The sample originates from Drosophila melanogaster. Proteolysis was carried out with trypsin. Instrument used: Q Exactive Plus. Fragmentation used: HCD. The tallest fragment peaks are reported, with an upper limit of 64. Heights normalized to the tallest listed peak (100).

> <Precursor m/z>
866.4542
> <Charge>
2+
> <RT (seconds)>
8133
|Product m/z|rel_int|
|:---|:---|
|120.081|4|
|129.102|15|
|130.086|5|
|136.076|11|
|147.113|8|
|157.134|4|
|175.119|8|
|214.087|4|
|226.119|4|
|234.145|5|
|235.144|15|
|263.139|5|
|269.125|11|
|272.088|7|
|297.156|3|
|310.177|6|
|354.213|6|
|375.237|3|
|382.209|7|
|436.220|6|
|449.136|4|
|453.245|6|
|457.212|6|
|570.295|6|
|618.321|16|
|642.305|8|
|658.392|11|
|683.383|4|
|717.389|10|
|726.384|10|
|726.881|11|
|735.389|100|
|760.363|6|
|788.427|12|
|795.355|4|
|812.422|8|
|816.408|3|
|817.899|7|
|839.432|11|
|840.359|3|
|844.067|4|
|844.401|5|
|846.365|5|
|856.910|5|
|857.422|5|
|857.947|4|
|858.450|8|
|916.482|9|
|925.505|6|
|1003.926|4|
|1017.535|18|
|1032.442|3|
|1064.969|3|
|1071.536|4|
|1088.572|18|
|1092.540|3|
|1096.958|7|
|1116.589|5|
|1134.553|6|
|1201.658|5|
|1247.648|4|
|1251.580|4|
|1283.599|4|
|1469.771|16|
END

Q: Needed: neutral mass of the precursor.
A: Multiplying (m/z − 1.00728) by 2 gives a neutral mass of 1730.894 Da.

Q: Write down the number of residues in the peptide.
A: Residue count: 17.

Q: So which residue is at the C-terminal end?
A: Arginine, symbol R.

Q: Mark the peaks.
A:
y1 +R	175.119
y3 +LS	375.237
y6 +GGE	618.321
y7 +V	717.389
y8 +A	788.427
y9 +Q	916.482
y10 +T	1017.535
y11 +A	1088.572
y12 +L	1201.658
y15 +PGN	1469.771
y15++	735.389
b2 +YV	263.139
y11-NH3	1071.536
y15-H2O++	726.384
y15-NH3++	726.881
a2	235.144
precursor-NH3++	857.947
internal PGN	269.125
internal PGNL	382.209
internal PGNLA	453.245
Y immonium	136.076
precursor-NH3++ isotope	858.450

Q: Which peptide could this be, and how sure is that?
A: YVPGNLATQAVGGELSR (prob. 0.99)

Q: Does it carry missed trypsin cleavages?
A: No missed cleavages.

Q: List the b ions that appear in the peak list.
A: b2.